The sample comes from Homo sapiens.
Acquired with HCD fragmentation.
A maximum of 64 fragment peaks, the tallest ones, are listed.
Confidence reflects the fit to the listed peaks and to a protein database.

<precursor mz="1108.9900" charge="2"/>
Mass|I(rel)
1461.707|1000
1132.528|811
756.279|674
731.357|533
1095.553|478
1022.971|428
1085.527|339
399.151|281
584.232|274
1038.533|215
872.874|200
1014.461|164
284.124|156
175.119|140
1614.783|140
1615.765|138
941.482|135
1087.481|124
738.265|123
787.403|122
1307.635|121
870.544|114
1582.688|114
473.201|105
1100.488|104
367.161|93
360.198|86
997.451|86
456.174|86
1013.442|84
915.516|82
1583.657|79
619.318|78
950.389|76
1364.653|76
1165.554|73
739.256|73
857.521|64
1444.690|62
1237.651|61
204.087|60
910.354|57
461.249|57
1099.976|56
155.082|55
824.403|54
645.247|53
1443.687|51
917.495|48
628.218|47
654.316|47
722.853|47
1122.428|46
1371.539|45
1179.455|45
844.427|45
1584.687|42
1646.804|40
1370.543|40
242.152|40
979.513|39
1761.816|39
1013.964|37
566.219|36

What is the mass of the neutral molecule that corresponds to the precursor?
By the relation M = (m/z − 1.00728) × 2, M is 2215.965 Da.

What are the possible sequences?
GDPGEDGQPGPDGPPGPAGTTGQR, very high, 99%

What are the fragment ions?
155.082 (int PG), 175.119 (y1), 284.124 (int PGE), 360.198 (y3), 367.161 (int PGPD), 399.151 (int DPGE), 456.174 (b5), 461.249 (y4), 584.232 (int PGEDGQ), 619.318 (y6), 628.218 (b7), 654.316 (y14^2+), 731.357 (y16^2+), 738.265 (b8-H2O), 739.256 (b8-NH3), 756.279 (b8), 787.403 (y8), 844.427 (y9), 910.354 (b10), 941.482 (y10), 1013.964 (y22-H2O^2+), 1014.461 (y22-NH3^2+), 1022.971 (y22^2+), 1038.533 (y11), 1095.553 (y12), 1100.488 (prec-NH3^2+), 1122.428 (b12), 1179.455 (b13), 1307.635 (y14), 1364.653 (y15), 1443.687 (y16-H2O), 1444.690 (y16-NH3), 1461.707 (y16), 1761.816 (y19)

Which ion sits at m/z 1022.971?
The peak at m/z 1022.971 is assigned to y22^2+, which represents the last 22 residues (PGEDGQPGPDGPPGPAGTTGQR), charge 2+.

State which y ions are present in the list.
y1, y3, y4, y6, y8, y9, y10, y11, y12, y14, y15, y16, y19 and y22.